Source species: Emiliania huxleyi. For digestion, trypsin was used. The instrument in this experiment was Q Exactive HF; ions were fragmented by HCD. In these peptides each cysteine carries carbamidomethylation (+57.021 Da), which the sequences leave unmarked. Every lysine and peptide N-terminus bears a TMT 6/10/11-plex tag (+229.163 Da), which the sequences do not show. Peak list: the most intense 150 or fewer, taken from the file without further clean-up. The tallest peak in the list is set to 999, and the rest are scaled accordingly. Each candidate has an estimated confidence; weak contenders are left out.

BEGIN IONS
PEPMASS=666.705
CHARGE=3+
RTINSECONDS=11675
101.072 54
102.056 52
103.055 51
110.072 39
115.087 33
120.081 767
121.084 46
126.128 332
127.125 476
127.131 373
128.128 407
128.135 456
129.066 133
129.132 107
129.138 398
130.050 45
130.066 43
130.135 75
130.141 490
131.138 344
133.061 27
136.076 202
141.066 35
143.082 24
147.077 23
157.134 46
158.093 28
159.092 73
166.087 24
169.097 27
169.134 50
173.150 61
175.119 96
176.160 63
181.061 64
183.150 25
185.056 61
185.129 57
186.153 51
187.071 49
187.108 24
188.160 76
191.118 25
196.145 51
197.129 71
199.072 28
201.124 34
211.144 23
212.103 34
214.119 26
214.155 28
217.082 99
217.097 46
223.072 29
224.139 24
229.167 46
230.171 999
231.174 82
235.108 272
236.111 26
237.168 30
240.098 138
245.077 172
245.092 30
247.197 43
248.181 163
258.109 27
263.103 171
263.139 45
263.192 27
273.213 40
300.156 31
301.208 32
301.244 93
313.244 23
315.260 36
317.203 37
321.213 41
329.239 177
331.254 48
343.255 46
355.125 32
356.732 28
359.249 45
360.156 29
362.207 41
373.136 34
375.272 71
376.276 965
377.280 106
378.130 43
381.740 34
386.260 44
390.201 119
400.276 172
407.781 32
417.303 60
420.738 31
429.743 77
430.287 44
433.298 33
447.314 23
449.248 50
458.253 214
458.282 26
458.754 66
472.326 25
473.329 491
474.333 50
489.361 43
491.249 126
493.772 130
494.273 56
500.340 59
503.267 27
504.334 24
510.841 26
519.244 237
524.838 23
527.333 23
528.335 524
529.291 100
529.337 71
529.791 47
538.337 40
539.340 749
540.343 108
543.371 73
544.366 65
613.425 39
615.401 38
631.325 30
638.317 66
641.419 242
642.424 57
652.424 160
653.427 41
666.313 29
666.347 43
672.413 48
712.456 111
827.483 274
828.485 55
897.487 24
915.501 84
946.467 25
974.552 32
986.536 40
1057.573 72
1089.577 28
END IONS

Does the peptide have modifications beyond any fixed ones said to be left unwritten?
Negative.

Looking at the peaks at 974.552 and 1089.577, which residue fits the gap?
The step is 115.025; aspartate (D) has residue mass 115.027 and matches it.

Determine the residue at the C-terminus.
Lysine [K].

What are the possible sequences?
VAQLADFDEQLYK (99%)

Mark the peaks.
230.171: intact tag
376.276: y1
120.081: imm F
539.340: y2
528.335: b3
130.141: tag reporter
127.125: tag reporter
128.135: tag reporter
128.128: tag reporter
129.138: tag reporter
127.131: tag reporter
131.138: tag reporter
126.128: tag reporter
827.483: b6
235.108: DF-CO internal
641.419: b4
136.076: imm Y
329.239: b1
400.276: b2
245.077: DE internal
263.103: DF internal
652.424: y3
240.098: EQ-H2O internal
712.456: b5
540.343: y2 M+1
129.132: tag reporter
377.280: y1 M+1
217.082: DE-CO internal
301.244: a1
231.174: intact tag M+1
130.135: tag reporter
529.337: b3 M+1
500.340: a3
185.129: LA internal
642.424: b4 M+1
828.485: b6 M+1
101.072: imm Q
102.056: imm E
187.071: AD internal
121.084: imm F M+1
157.134: LA-CO internal
359.249: y1-NH3
378.130: DFD internal
653.427: y3 M+1
613.425: a4
373.136: DEQ internal
974.552: b7
355.125: DEQ-H2O internal
300.156: LAD internal
1089.577: b8
258.109: EQ internal
236.111: DF-CO internal M+1

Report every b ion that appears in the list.
b1, b2, b3, b4, b5, b6, b7 and b8.